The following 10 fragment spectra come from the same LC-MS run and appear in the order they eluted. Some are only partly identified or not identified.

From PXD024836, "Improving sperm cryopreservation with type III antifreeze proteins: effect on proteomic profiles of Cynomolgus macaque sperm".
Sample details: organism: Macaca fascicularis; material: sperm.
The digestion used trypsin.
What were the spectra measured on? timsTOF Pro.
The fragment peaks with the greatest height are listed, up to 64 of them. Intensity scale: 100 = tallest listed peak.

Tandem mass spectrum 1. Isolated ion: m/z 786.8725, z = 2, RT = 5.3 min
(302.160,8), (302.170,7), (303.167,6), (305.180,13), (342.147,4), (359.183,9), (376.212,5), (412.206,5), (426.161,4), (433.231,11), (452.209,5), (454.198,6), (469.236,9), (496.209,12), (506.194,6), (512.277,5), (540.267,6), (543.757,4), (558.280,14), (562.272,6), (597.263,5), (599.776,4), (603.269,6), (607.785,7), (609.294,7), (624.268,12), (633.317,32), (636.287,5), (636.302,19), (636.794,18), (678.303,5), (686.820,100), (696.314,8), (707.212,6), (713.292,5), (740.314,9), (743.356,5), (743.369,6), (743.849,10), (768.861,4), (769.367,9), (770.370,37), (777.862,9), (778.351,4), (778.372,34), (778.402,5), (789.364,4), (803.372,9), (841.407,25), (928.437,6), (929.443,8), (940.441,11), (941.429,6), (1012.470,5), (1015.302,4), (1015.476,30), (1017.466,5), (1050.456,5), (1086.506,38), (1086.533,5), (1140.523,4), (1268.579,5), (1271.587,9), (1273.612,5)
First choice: SLTGQASSAHAEQTGK [confident, 99%]
Backbone bonds with an ion: 13 of 15
Observed mass: 1571.730 Da
Identified fragments: [(305.180, "y3"), (433.231, "y4"), (562.272, "y5"), (633.317, "y6"), (770.370, "y7"), (841.407, "y8"), (928.437, "y9"), (1015.476, "y10"), (1086.506, "y11"), (543.757, "y11++"), (607.785, "y12++"), (1271.587, "y13"), (636.302, "y13++"), (686.820, "y14++"), (743.369, "y15++"), (302.170, "b3"), (359.183, "b4"), (558.280, "b6"), (803.372, "b9"), (940.441, "b10"), (1140.523, "b12"), (1268.579, "b13"), (412.206, "y8-H2O++"), (678.303, "y14-NH3++"), (469.236, "b5-H2O"), (540.267, "b6-H2O"), (777.862, "precursor-H2O++"), (778.372, "precursor-NH3++")]

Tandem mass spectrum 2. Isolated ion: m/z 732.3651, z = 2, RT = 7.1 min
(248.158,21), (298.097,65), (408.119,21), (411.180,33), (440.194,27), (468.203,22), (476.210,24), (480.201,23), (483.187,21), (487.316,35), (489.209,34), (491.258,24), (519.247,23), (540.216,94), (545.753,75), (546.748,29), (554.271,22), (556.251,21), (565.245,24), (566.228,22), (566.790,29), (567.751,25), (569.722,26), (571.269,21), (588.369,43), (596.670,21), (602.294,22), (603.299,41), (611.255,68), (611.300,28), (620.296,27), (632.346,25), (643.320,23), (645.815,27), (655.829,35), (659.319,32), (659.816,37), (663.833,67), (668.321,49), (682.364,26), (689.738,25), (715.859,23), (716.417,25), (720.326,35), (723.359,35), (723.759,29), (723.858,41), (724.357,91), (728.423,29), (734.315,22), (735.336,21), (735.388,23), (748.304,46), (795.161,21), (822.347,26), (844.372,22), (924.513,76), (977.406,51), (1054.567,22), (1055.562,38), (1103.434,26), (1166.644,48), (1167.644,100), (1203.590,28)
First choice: HC(cam)LEAHQTLLNK [confident, 99%]
Backbone bonds with an ion: 11 of 11
Observed mass: 1462.716 Da
Identified fragments: [(487.316, "y4"), (588.369, "y5"), (716.417, "y6"), (924.513, "y8"), (1166.644, "y10"), (663.833, "y11++"), (298.097, "b2"), (411.180, "b3"), (540.216, "b4"), (611.255, "b5"), (748.304, "b6"), (977.406, "b8"), (489.209, "b8++"), (545.753, "b9++"), (1203.590, "b10"), (602.294, "b10++"), (659.319, "b11++"), (480.201, "b8-H2O++"), (723.359, "precursor-H2O++"), (723.858, "precursor-NH3++"), (659.816, "b11++ isotope")]

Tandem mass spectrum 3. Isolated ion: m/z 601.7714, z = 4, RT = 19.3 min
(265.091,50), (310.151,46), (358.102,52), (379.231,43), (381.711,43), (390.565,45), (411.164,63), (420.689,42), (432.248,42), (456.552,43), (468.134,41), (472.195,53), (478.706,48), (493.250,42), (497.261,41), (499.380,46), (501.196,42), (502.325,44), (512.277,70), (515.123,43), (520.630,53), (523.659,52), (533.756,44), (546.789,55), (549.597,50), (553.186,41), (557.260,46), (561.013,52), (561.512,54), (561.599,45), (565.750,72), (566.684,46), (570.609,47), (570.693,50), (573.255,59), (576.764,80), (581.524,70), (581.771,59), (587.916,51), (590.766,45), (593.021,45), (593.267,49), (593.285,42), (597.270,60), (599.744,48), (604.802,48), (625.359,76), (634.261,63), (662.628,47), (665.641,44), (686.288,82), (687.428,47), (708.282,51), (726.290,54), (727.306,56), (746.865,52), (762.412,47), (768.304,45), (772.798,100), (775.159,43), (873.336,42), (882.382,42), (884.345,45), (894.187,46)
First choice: GSEHSLDGEHFAM(ox)EVHIVHEK [probable, 90%]
Backbone bonds with an ion: 9 of 20
Observed mass: 2403.056 Da
Identified fragments: [(512.277, "y4"), (625.359, "y5"), (762.412, "y6"), (381.711, "y6++"), (604.802, "y10++"), (746.865, "y12++"), (411.164, "b4"), (726.290, "b7"), (634.261, "b12++"), (472.195, "b13+++"), (593.267, "b6-H2O"), (708.282, "b7-H2O"), (597.270, "precursor-H2O++++")]

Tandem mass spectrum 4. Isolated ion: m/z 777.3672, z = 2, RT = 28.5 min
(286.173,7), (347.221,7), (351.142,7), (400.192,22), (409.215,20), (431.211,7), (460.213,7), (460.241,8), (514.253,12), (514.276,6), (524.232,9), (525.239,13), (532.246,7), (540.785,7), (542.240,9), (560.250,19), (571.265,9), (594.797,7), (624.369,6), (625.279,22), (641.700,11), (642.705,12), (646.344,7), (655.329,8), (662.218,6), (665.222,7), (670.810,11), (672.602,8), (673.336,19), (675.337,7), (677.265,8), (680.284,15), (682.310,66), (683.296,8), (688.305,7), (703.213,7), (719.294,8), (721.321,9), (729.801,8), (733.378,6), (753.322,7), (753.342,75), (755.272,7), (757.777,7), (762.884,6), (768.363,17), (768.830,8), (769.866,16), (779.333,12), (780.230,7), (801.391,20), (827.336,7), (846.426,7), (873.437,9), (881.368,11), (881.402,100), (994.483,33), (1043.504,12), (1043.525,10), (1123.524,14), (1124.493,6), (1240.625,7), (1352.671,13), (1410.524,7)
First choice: LTSEELQAGTDFSR [probable, 90%]
Backbone bonds with an ion: 6 of 13
Observed mass: 1552.720 Da
Identified fragments: [(409.215, "y3"), (682.310, "y6"), (753.342, "y7"), (881.402, "y8"), (994.483, "y9"), (1123.524, "y10"), (431.211, "b4"), (560.250, "b5"), (673.336, "b6"), (801.391, "b7"), (542.240, "b5-H2O"), (655.329, "b6-H2O"), (768.363, "precursor-H2O++")]

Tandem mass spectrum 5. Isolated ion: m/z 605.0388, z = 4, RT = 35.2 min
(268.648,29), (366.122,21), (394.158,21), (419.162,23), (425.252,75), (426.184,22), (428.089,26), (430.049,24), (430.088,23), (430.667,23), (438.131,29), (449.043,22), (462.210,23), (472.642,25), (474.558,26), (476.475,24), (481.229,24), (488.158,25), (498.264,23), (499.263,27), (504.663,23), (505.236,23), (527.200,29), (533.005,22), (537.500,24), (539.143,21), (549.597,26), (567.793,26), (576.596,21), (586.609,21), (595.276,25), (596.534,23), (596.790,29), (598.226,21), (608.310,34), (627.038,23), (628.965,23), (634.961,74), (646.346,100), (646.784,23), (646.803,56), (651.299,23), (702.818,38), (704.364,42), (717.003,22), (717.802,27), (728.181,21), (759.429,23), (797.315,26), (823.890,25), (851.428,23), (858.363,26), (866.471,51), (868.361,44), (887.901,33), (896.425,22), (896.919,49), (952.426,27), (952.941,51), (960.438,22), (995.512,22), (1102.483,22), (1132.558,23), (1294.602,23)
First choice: QQQLQEELQC(cam)HEAELQHLR [probable, 90%]
Backbone bonds with an ion: 7 of 18
Observed mass: 2416.126 Da
Identified fragments: [(425.252, "y3"), (866.471, "y7"), (995.512, "y8"), (1132.558, "y9"), (646.803, "y10++"), (896.425, "y14++"), (960.438, "y15++"), (498.264, "b4"), (268.648, "y4-NH3++"), (887.901, "y14-NH3++"), (481.229, "b4-NH3"), (608.310, "b5-H2O"), (702.818, "b11-H2O++")]

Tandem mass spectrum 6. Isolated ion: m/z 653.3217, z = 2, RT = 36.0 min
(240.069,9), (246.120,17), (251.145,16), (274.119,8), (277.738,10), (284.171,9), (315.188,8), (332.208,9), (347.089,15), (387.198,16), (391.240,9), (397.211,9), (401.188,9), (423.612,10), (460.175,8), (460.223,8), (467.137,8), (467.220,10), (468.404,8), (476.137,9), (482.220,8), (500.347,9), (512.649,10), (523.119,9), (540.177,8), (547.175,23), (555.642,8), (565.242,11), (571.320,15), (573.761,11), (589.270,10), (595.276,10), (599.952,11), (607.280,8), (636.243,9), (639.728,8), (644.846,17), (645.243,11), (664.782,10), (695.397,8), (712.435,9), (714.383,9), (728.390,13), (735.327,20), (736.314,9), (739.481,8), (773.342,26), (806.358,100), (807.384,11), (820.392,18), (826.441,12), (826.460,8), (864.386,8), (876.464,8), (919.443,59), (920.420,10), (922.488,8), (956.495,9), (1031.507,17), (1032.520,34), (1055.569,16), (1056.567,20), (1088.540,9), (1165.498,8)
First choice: LC(cam)IIAEC(cam)GELK [probable, 90%]
Backbone bonds with an ion: 4 of 10
Observed mass: 1304.629 Da
Identified fragments: [(735.327, "y6"), (806.358, "y7"), (919.443, "y8"), (460.223, "y8++"), (1032.520, "y9"), (274.119, "b2"), (387.198, "b3"), (571.320, "b5"), (246.120, "a2"), (476.137, "int. EC(cam)GE")]

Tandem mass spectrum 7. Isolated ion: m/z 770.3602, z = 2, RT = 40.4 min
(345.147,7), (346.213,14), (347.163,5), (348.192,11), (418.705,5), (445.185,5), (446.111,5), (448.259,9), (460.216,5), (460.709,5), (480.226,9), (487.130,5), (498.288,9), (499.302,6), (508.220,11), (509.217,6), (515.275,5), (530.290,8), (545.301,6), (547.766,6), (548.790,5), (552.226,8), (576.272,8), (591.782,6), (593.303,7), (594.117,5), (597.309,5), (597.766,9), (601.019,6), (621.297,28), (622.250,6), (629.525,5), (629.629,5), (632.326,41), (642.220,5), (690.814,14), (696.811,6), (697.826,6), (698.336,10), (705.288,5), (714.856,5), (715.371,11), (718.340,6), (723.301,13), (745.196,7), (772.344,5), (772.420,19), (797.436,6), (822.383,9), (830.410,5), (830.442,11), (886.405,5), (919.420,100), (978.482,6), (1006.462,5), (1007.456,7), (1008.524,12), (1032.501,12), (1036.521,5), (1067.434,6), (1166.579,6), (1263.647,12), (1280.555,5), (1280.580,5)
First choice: FLSC(cam)LPVTADTC(cam)R [confident, 99%]
Backbone bonds with an ion: 6 of 12
Observed mass: 1538.706 Da
Identified fragments: [(622.250, "y5"), (723.301, "y6"), (822.383, "y7"), (919.420, "y8"), (460.216, "y8++"), (1032.501, "y9"), (348.192, "b3"), (508.220, "b4"), (621.297, "b5"), (718.340, "b6"), (705.288, "y6-H2O"), (480.226, "a4"), (593.303, "a5")]

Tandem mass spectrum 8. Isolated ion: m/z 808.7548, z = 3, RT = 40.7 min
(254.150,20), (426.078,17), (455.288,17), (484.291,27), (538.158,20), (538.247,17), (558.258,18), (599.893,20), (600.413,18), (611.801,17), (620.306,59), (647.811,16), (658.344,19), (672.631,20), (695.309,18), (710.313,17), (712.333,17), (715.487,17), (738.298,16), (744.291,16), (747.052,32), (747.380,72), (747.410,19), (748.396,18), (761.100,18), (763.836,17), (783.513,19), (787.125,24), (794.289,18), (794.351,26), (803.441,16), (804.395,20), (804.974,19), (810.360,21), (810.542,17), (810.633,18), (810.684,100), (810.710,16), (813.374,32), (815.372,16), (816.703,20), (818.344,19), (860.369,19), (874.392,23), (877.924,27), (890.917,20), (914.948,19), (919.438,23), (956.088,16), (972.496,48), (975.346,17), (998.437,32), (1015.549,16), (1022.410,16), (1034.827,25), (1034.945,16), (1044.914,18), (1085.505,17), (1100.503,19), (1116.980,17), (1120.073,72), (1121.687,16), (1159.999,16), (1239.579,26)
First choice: GKPSILYQQGLPDSHLTEEALK [possible, 60%]; alternatively something else [possible, 40%]
Observed mass: 2423.243 Da
Identified fragments: [(803.441, "y7"), (620.306, "y11++"), (914.948, "y16++"), (1120.073, "y20++"), (747.052, "y20+++"), (1015.549, "b9"), (611.801, "y11-NH3++"), (747.380, "y20+++ isotope")]

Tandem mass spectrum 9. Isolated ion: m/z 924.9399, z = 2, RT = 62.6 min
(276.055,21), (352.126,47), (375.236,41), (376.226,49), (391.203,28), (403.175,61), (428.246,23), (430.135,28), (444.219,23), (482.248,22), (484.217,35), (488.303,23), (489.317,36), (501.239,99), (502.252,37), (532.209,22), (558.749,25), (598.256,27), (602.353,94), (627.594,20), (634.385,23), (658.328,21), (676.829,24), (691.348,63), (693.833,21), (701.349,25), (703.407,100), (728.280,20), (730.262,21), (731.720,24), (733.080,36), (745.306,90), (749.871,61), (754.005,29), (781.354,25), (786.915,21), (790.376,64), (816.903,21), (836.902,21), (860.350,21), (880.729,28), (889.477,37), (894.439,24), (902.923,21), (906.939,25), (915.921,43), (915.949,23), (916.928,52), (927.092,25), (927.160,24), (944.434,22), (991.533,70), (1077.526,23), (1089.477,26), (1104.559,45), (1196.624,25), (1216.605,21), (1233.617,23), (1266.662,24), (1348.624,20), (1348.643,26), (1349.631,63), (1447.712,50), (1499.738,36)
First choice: GNVMVDENTWTNLLSR [confident, 99%]
Backbone bonds with an ion: 8 of 15
Observed mass: 1847.865 Da
Identified fragments: [(375.236, "y3"), (602.353, "y5"), (703.407, "y6"), (889.477, "y7"), (1104.559, "y9"), (1233.617, "y10"), (1348.643, "y11"), (1447.712, "y12"), (745.306, "b7"), (1216.605, "y10-NH3"), (484.217, "b5-NH3"), (598.256, "b6-H2O"), (728.280, "b7-NH3"), (915.949, "precursor-H2O++"), (428.246, "int. NLLS")]

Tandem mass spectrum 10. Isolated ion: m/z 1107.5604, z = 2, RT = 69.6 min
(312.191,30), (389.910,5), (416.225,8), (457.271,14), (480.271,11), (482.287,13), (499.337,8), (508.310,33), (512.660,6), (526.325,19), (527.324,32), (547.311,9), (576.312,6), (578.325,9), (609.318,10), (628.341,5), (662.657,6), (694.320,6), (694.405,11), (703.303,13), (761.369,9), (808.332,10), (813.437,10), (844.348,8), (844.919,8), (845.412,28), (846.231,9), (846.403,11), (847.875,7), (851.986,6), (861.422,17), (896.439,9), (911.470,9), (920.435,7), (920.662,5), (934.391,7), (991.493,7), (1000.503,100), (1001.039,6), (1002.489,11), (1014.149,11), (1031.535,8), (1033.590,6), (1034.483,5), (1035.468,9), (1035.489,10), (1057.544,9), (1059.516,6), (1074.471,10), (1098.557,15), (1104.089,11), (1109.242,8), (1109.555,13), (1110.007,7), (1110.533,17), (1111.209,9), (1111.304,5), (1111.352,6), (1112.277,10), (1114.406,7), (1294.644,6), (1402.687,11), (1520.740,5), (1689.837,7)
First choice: TLPLTPAPEIFGMNANADITK [probable, 90%]
Backbone bonds with an ion: 8 of 20
Observed mass: 2213.106 Da
Identified fragments: [(547.311, "y5"), (1034.483, "y10"), (1294.644, "y12"), (1520.740, "y14"), (844.919, "y16++"), (1000.503, "y19++"), (312.191, "b3"), (526.325, "b5"), (694.405, "b7"), (1033.590, "b10"), (991.493, "y19-H2O++"), (508.310, "b5-H2O"), (1098.557, "precursor-H2O++")]